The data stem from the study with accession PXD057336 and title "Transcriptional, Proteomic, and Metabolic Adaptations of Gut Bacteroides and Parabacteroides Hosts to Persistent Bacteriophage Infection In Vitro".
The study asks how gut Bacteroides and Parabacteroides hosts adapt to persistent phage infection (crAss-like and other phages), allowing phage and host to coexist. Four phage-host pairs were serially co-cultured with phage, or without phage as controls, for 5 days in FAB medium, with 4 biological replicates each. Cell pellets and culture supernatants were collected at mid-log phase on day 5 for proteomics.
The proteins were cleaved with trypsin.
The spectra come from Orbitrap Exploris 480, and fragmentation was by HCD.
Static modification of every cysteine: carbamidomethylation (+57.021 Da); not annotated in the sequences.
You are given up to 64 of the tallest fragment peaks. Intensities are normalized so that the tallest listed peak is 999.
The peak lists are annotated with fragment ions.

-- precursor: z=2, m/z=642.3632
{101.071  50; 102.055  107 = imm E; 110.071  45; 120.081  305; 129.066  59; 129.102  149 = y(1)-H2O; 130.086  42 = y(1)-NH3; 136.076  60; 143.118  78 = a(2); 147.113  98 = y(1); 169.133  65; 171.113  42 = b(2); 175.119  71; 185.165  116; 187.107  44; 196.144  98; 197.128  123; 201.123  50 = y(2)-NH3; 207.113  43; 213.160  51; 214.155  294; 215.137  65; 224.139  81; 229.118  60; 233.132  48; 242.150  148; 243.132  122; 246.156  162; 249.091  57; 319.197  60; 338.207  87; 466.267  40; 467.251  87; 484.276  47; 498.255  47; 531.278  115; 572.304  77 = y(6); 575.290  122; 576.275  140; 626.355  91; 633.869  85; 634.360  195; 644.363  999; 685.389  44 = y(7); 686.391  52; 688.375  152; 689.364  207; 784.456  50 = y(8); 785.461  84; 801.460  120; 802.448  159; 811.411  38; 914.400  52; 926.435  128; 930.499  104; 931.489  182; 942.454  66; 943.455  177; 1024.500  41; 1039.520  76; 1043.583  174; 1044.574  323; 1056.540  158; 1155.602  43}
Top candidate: GIDTLVLPAGEAK
Confidence in the match: 0.90
Modified residues: none
Formula: C57H98N14O19
Share of listed intensity explained: 10%
Bond coverage: 5 of 12
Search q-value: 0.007
Measured neutral mass: 1282.712 Da
Looks chimeric with: QILEIISQNAR, 2+, precursor 642.87. Ions: 175.119 y(1) | 242.150 b(2) | 246.156 y(2) | 484.276 b(4) | 575.290 y(5) | 688.375 y(6) | 801.460 y(7) | 930.499 y(8) | 1043.583 y(9)